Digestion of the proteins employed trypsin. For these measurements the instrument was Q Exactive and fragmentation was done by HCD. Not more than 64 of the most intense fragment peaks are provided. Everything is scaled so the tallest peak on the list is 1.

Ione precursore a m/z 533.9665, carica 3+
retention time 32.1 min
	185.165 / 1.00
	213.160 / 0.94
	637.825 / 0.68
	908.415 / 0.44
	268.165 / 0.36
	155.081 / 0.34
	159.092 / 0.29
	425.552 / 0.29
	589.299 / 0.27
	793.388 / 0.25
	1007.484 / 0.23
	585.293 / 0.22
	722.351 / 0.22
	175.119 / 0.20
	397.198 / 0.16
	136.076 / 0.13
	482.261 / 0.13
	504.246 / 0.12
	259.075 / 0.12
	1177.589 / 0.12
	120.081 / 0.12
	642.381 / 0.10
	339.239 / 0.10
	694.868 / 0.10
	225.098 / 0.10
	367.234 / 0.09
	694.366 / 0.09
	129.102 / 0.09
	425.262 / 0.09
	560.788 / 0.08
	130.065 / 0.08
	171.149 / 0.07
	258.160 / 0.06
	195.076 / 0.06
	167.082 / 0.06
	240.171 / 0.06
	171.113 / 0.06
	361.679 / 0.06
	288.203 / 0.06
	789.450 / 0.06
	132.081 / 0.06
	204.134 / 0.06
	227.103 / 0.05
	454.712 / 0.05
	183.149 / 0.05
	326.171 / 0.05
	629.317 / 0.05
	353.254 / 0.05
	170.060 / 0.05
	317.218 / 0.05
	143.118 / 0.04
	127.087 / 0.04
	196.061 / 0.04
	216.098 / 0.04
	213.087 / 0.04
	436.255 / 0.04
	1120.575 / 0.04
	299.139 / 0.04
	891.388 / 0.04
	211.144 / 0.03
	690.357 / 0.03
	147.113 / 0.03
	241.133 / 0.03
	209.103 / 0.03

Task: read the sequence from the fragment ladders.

The uncharged mass of the precursor at m/z 533.9665 (3+) is 1598.878 Da.

Stepping through the y ions from the C-terminus, beginning from water plus a proton (19.018):
y1 175.119: +156.101 = R
y2 288.203: +113.084 = L/I
y3 425.262: +137.059 = H
y4 585.293: +160.031 = C(+57.02)
y5 722.351: +137.058 = H
y6 793.388: +71.037 = A
y7 908.415: +115.027 = D
y8 1007.484: +99.069 = V
y9 1120.575: +113.091 = L/I
y10 1177.589: +57.014 = G
From the end of the y ladder to the whole peptide (MH+): 422.30 = a stretch of undetermined residues

That gives <gap 422.30>GLVDAHC[Carbamidomethyl]HLR; these steps do not settle the rest. Mass does not tell L from I, so L stands for either.

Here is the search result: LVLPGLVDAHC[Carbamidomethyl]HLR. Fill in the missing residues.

422.30: LVLP, 422.289 by calculation
Whole peptide: calculated 1598.872 Da, measured 1598.878.

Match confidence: 99%
Ions assigned:
- y1, 175.12
- y2, 288.20
- y3, 425.26
- y4, 585.29
- y5, 722.35
- y5 2+, 361.68
- y6, 793.39
- y6 2+, 397.20
- y7, 908.42
- y7 2+, 454.71
- y8, 1007.48
- y8 2+, 504.25
- y9, 1120.58
- y9 2+, 560.79
- y10, 1177.59
- y10 2+, 589.30
- y11 2+, 637.83
- y11 3+, 425.55
- y12 2+, 694.37
- b2, 213.16
- y7-NH3, 891.39
- y11-NH3 2+, 629.32
- a2, 185.17
- internal PG-CO, 127.09
- internal GL-CO, 143.12
- internal PG, 155.08
- internal GL, 171.11
- internal LP-CO, 183.15
- internal AH, 209.10
- internal LP, 211.14
- internal LPG, 268.17
- internal VLPG, 367.23
- internal PGLVD, 482.26
- y12 2+ M+1, 694.87